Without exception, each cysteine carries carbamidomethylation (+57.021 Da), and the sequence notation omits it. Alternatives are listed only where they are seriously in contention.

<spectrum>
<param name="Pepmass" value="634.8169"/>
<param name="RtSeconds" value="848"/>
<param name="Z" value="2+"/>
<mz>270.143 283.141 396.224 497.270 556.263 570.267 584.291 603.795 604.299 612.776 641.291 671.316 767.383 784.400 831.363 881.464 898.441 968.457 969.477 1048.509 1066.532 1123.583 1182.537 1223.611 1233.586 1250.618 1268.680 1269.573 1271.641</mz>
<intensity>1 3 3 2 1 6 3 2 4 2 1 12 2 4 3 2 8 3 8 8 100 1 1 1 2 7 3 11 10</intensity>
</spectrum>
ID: TTPANLTYMTR (prob. 99%)
Modifications: none; Calculated monoisotopic mass: 1267.6231 Da; Precursor error: -3.0 ppm; Intensity explained: 70%; Source protein: Uncharacterized protein (Amuc_0174, B2ULX4); Observed mass: 1267.619 Da; Order not fixed by the main ion series: Y8-R11
Explained peaks:
270.143	TPA internal
283.141	PAN internal
396.224	PANL internal
497.270	PANLT internal
570.267	y4
584.291	y10^2+
671.316	y5
784.400	y6
898.441	y7
969.477	y8
1066.532	y9

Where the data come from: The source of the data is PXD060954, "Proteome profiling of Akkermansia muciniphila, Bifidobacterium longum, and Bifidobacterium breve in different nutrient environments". The sample was obtained from Akkermansia muciniphila ATCC BAA-835. Sample details: strain: ATCC BAA-835; treatment: monoculture; medium: BHI base medium; material: cell pellet; time: 24 h. Proteins were proteolysed with trypsin. Instrument = timsTOF Pro.